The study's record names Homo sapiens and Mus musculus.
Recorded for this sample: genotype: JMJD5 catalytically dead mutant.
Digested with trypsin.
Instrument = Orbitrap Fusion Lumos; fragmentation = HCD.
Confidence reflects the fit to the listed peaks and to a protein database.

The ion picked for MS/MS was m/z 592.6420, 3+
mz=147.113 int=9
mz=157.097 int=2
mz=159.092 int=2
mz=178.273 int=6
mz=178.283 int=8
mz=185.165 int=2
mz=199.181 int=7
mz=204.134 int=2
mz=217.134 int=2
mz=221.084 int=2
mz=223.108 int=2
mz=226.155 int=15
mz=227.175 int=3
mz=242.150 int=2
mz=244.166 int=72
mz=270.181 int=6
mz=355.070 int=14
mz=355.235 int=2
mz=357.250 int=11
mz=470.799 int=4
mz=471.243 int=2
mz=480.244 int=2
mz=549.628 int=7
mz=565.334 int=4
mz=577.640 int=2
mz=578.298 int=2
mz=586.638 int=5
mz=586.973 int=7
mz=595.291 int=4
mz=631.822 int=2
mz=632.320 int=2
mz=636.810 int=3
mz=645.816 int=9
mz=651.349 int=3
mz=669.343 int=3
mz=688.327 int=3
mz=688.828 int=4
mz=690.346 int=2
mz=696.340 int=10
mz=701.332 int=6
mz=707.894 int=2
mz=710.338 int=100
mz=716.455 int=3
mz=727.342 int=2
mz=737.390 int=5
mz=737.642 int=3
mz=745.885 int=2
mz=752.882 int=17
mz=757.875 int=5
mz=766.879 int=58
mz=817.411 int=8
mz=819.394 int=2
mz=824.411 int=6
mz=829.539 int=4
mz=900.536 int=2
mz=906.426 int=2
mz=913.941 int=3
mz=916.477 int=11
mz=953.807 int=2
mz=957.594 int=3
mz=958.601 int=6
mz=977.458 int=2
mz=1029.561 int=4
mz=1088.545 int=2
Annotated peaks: 710.34 (b(12)++); 244.17 (y(2)+); 766.88 (b(13)++); 226.16 (y(2)-H2O+); 357.25 (y(3)+); 645.82 (b(11)++); 147.11 (y(1)+); 549.63 (y(14)+++); 586.97 (precursor-H2O+++ isotope); 701.33 (b(12)-H2O++); 586.64 (precursor-H2O+++); 757.88 (b(13)-H2O++); 595.29 (b(10)++); 636.81 (b(11)-H2O++); 669.34 (b(5)-NH3+); 819.39 (y(7)+); 906.43 (y(8)+); 977.46 (y(9)+); 745.89 (y(13)++); 690.35 (y(6)+)
Suggested sequence: ERRPFLASECTELPK (firm)
Formula: C77H126N22O24S; Calculated monoisotopic mass: 1774.9036 Da; Explained intensity: 63%; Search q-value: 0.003; Measured neutral mass: 1774.904 Da